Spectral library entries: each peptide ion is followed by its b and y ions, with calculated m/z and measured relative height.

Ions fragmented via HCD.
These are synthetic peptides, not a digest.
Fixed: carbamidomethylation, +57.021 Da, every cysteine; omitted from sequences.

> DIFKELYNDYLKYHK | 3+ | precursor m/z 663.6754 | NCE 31
m_z=147.113, i=220, ann=y1
m_z=229.118, i=350, ann=b2
m_z=284.172, i=160, ann=y2
m_z=376.187, i=60, ann=b3
m_z=447.235, i=380, ann=y3
m_z=483.756, i=160, ann=y7^2
m_z=540.777, i=100, ann=y8^2
m_z=622.309, i=160, ann=y9^2
m_z=633.324, i=120, ann=b5
m_z=678.851, i=100, ann=y10^2
m_z=743.372, i=370, ann=y11^2
m_z=746.408, i=200, ann=b6
m_z=807.420, i=470, ann=y12^2
m_z=880.954, i=999, ann=y13^2
m_z=909.472, i=80, ann=b7
m_z=921.957, i=60, ann=b14^2
m_z=966.504, i=50, ann=y7
m_z=1080.547, i=230, ann=y8
m_z=1243.611, i=80, ann=y9

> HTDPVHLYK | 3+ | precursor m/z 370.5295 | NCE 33
m_z=147.113, i=460, ann=y1
m_z=239.114, i=340, ann=b2
m_z=280.663, i=260, ann=y4^2
m_z=310.176, i=470, ann=y2
m_z=344.164, i=400, ann=b6^2
m_z=354.141, i=999, ann=b3
m_z=378.724, i=140, ann=y6^2
m_z=423.260, i=250, ann=y3
m_z=451.194, i=190, ann=b4
m_z=550.262, i=749, ann=b5
m_z=560.319, i=310, ann=y4
m_z=659.388, i=90, ann=y5
m_z=687.321, i=90, ann=b6
m_z=756.440, i=90, ann=y6

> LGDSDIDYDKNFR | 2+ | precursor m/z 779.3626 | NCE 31
m_z=171.113, i=90, ann=b2
m_z=175.119, i=80, ann=y1
m_z=286.140, i=160, ann=b3
m_z=322.187, i=80, ann=y2
m_z=373.172, i=60, ann=b4
m_z=421.711, i=40, ann=y6^2
m_z=436.230, i=140, ann=y3
m_z=479.225, i=80, ann=y7^2
m_z=488.199, i=330, ann=b5
m_z=535.767, i=160, ann=y8^2
m_z=564.325, i=400, ann=y4
m_z=593.280, i=90, ann=y9^2
m_z=601.283, i=60, ann=b6
m_z=636.796, i=350, ann=y10^2
m_z=679.352, i=270, ann=y5
m_z=694.310, i=190, ann=y11^2
m_z=716.310, i=70, ann=b7
m_z=722.821, i=410, ann=y12^2
m_z=842.416, i=539, ann=y6
m_z=957.442, i=999, ann=y7
m_z=994.400, i=20, ann=b9
m_z=1070.526, i=360, ann=y8
m_z=1185.553, i=190, ann=y9
m_z=1272.585, i=110, ann=y10
m_z=1387.612, i=40, ann=y11
m_z=1444.634, i=60, ann=y12

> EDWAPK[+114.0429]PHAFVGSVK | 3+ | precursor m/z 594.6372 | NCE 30
m_z=147.113, i=50, ann=y1
m_z=245.077, i=50, ann=b2
m_z=246.181, i=20, ann=y2
m_z=390.235, i=30, ann=y4
m_z=422.737, i=10, ann=y8^2
m_z=431.156, i=70, ann=b3
m_z=471.264, i=40, ann=y9^2
m_z=489.303, i=20, ann=y5
m_z=502.193, i=30, ann=b4
m_z=592.333, i=80, ann=y10^2
m_z=636.372, i=30, ann=y6
m_z=640.859, i=999, ann=y11^2
m_z=676.378, i=280, ann=y12^2
m_z=707.409, i=40, ann=y7
m_z=769.417, i=30, ann=y13^2
m_z=826.931, i=10, ann=y14^2
m_z=844.468, i=20, ann=y8
m_z=941.520, i=340, ann=y9
m_z=1280.711, i=10, ann=y11

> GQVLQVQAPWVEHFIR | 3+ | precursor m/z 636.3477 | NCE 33
m_z=175.119, i=80, ann=y1
m_z=186.087, i=999, ann=b2
m_z=285.156, i=410, ann=b3
m_z=288.203, i=30, ann=y2
m_z=398.240, i=60, ann=b4
m_z=400.724, i=10, ann=y6^2
m_z=435.271, i=70, ann=y3
m_z=493.764, i=40, ann=y7^2
m_z=526.298, i=20, ann=b5
m_z=542.290, i=410, ann=y8^2
m_z=572.330, i=150, ann=y4
m_z=577.809, i=170, ann=y9^2
m_z=625.367, i=20, ann=b6
m_z=641.838, i=50, ann=y10^2
m_z=691.372, i=100, ann=y11^2
m_z=701.373, i=170, ann=y5
m_z=755.402, i=50, ann=y12^2
m_z=800.441, i=140, ann=y6
m_z=811.944, i=60, ann=y13^2
m_z=861.478, i=10, ann=y14^2
m_z=986.521, i=80, ann=y7
m_z=1083.573, i=649, ann=y8
m_z=1154.611, i=210, ann=y9
m_z=1282.669, i=130, ann=y10
m_z=1381.738, i=70, ann=y11

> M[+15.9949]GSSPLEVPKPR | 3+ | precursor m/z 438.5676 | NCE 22
m_z=175.119, i=10, ann=y1
m_z=205.064, i=310, ann=b2
m_z=249.163, i=360, ann=y4^2
m_z=272.172, i=50, ann=y2
m_z=292.096, i=70, ann=b3
m_z=298.698, i=260, ann=y5^2
m_z=363.219, i=70, ann=y6^2
m_z=379.128, i=20, ann=b4
m_z=400.267, i=30, ann=y3
m_z=419.761, i=130, ann=y7^2
m_z=468.287, i=999, ann=y8^2
m_z=476.181, i=30, ann=b5
m_z=497.319, i=899, ann=y4
m_z=511.803, i=629, ann=y9^2
m_z=555.319, i=480, ann=y10^2
m_z=583.830, i=779, ann=y11^2
m_z=596.388, i=100, ann=y5
m_z=718.308, i=160, ann=b7
m_z=725.430, i=80, ann=y6
m_z=817.376, i=20, ann=b8
m_z=838.515, i=10, ann=y7
m_z=935.567, i=10, ann=y8

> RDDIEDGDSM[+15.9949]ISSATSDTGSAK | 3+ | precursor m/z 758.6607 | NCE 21
m_z=147.113, i=29, ann=y1
m_z=218.150, i=29, ann=y2
m_z=305.182, i=29, ann=y3
m_z=362.203, i=57, ann=y4
m_z=463.251, i=86, ann=y5
m_z=500.246, i=86, ann=b4
m_z=502.202, i=86, ann=b9^2
m_z=506.233, i=114, ann=y11^2
m_z=562.775, i=57, ann=y12^2
m_z=575.719, i=457, ann=b10^2
m_z=578.278, i=143, ann=y6
m_z=629.289, i=143, ann=b5
m_z=632.262, i=485, ann=b11^2
m_z=636.293, i=57, ann=y13^2
m_z=665.310, i=400, ann=y7
m_z=675.778, i=685, ann=b12^2
m_z=679.809, i=57, ann=y14^2
m_z=719.294, i=86, ann=b13^2
m_z=737.322, i=228, ann=y15^2
m_z=744.316, i=114, ann=b6
m_z=754.812, i=114, ann=b14^2
m_z=766.358, i=942, ann=y8
m_z=801.337, i=29, ann=b7
m_z=805.336, i=171, ann=b15^2
m_z=837.395, i=428, ann=y9
m_z=916.364, i=171, ann=b8
m_z=924.427, i=628, ann=y10
m_z=985.400, i=114, ann=b19^2
m_z=1003.396, i=143, ann=b9
m_z=1011.459, i=999, ann=y11
m_z=1124.543, i=200, ann=y12
m_z=1150.432, i=657, ann=b10
m_z=1263.516, i=171, ann=b11
m_z=1350.548, i=29, ann=b12

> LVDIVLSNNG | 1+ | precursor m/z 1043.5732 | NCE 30
m_z=190.082, i=30, ann=y2
m_z=213.160, i=210, ann=b2
m_z=304.125, i=70, ann=y3
m_z=328.187, i=999, ann=b3
m_z=391.157, i=40, ann=y4
m_z=441.271, i=779, ann=b4
m_z=504.241, i=80, ann=y5
m_z=540.339, i=380, ann=b5
m_z=653.423, i=50, ann=b6
m_z=740.455, i=30, ann=b7

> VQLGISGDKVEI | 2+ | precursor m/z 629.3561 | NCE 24
m_z=132.102, i=90, ann=y1
m_z=228.134, i=929, ann=b2
m_z=261.145, i=110, ann=y2
m_z=341.218, i=250, ann=b3
m_z=360.213, i=20, ann=y3
m_z=398.240, i=150, ann=b4
m_z=488.308, i=30, ann=y4
m_z=499.287, i=60, ann=b10^2
m_z=511.324, i=210, ann=b5
m_z=515.793, i=80, ann=y10^2
m_z=563.809, i=450, ann=b11^2
m_z=579.822, i=120, ann=y11^2
m_z=603.335, i=20, ann=y5
m_z=660.356, i=150, ann=y6
m_z=747.388, i=609, ann=y7
m_z=860.472, i=130, ann=y8
m_z=898.499, i=70, ann=b9
m_z=917.494, i=599, ann=y9
m_z=997.568, i=350, ann=b10
m_z=1030.578, i=999, ann=y10
m_z=1126.610, i=170, ann=b11
m_z=1158.636, i=10, ann=y11

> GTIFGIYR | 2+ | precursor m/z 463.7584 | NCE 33
m_z=159.076, i=50, ann=b2
m_z=175.119, i=90, ann=y1
m_z=272.160, i=20, ann=b3
m_z=328.182, i=10, ann=y5^2
m_z=338.182, i=60, ann=y2
m_z=451.266, i=50, ann=y3
m_z=508.288, i=689, ann=y4
m_z=655.356, i=999, ann=y5
m_z=768.440, i=210, ann=y6

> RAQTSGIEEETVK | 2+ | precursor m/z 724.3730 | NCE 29
m_z=147.113, i=999, ann=y1
m_z=246.181, i=666, ann=y2
m_z=347.229, i=666, ann=y3
m_z=714.389, i=666, ann=b7
m_z=843.432, i=999, ann=b8
m_z=972.474, i=666, ann=b9
m_z=1101.517, i=666, ann=b10
m_z=1202.565, i=666, ann=b11
m_z=1301.633, i=666, ann=b12

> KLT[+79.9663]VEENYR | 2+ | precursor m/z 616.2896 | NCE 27
m_z=175.119, i=80, ann=y1
m_z=242.186, i=999, ann=b2
m_z=338.182, i=70, ann=y2
m_z=405.193, i=20, ann=y6^2
m_z=423.200, i=190, ann=b3
m_z=452.225, i=180, ann=y3
m_z=522.269, i=80, ann=b4
m_z=581.268, i=290, ann=y4
m_z=651.311, i=80, ann=b5
m_z=710.310, i=859, ann=y5
m_z=780.354, i=40, ann=b6
m_z=809.379, i=979, ann=y6
m_z=894.397, i=40, ann=b7
m_z=990.393, i=210, ann=y7
m_z=1057.460, i=40, ann=b8
m_z=1103.477, i=170, ann=y8

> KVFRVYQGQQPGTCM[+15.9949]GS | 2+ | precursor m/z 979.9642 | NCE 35
m_z=310.107, i=190, ann=y3
m_z=470.137, i=240, ann=y4
m_z=531.340, i=140, ann=b4
m_z=553.809, i=80, ann=b9^2
m_z=571.185, i=60, ann=y5
m_z=617.838, i=90, ann=b10^2
m_z=630.409, i=70, ann=b5
m_z=725.259, i=999, ann=y7
m_z=793.472, i=150, ann=b6
m_z=921.531, i=290, ann=b7
m_z=978.552, i=130, ann=b8
m_z=1106.611, i=360, ann=b9
m_z=1234.669, i=709, ann=b10

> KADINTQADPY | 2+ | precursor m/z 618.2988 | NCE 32
m_z=182.081, i=100, ann=y1
m_z=200.139, i=10, ann=b2
m_z=279.134, i=999, ann=y2
m_z=315.166, i=30, ann=b3
m_z=394.161, i=60, ann=y3
m_z=428.250, i=50, ann=b4
m_z=542.293, i=30, ann=b5
m_z=643.341, i=40, ann=b6
m_z=771.400, i=40, ann=b7
m_z=842.437, i=60, ann=b8
m_z=957.464, i=420, ann=b9